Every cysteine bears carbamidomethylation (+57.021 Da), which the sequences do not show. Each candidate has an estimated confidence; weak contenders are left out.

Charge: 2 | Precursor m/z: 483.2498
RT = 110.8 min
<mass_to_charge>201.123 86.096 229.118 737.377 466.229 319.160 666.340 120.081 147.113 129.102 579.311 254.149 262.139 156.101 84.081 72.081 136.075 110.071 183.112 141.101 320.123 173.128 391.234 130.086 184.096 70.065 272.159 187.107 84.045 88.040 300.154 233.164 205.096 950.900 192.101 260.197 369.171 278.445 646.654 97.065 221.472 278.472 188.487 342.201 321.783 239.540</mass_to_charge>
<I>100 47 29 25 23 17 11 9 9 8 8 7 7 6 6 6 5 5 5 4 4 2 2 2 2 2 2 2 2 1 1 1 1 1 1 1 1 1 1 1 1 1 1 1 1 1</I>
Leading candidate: DLASIFGDK (secure, 99%)
Mods: none; Molecular formula: C43H68N10O15; Precursor error: -1.6 ppm; Intensity explained: 82%; Measured neutral mass: 964.485 Da; Residues whose order the peaks leave open: D1-L2
Labelled peaks: y1 = 147.113, y2 = 262.139, y3 = 319.160, y4 = 466.229, y5 = 579.311, y6 = 666.340, y7 = 737.377, b2 = 229.118, b3 = 300.154, y1-H2O = 129.102, y1-NH3 = 130.086, a1 = 88.040, a2 = 201.123, a3 = 272.159, internal-FG = 205.096, internal-FGD = 320.123, Imm-K-NH3 = 84.081, Imm-L/I = 86.096, Imm-F = 120.081

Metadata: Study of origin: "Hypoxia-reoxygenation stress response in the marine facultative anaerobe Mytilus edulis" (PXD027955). Source organism: Mytilus edulis. Experimental condition: material: digestive gland mitochondria; extract: phosphoprotein enrichment; treatment: normoxic control. Proteolytic enzyme: trypsin. Acquisition instrument: Q Exactive.